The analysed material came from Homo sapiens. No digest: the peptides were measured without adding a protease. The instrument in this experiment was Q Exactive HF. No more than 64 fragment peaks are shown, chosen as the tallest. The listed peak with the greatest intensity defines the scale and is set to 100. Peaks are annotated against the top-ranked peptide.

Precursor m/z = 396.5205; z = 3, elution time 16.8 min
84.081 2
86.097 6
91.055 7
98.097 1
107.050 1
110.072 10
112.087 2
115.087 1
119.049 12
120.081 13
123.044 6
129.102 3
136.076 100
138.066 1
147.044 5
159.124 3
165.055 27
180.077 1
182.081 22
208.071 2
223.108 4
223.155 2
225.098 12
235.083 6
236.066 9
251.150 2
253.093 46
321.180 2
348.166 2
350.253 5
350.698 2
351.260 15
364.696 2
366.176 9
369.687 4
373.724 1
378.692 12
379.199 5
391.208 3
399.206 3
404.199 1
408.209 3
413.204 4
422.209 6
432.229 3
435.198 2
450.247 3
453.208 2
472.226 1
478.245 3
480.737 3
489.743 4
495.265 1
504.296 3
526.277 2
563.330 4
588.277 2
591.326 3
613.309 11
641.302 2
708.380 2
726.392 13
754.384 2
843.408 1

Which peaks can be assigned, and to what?
Imm-Y = 136.076, b2+ = 253.093, y1+ = 182.081, Imm-F = 120.081, a2+ = 225.098, b6++ = 378.692, Imm-H = 110.072, b3+ = 366.176, b7++ = 422.209, b2-H2O+ = 235.083, Imm-L/I = 86.097, b6-H2O++ = 369.687, b7-H2O++ = 413.204, internal LSFR = 504.296, internal SFR = 391.208, b4-H2O+ = 435.198, b4+ = 453.208, Imm-R-NH3 = 112.087, b3-H2O+ = 348.166, internal HL = 251.150, internal HL-CO = 223.155, y4+ = 588.277, b7+ = 843.408

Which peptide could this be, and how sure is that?
DHLSFRSYY
Confidence in the match: 0.99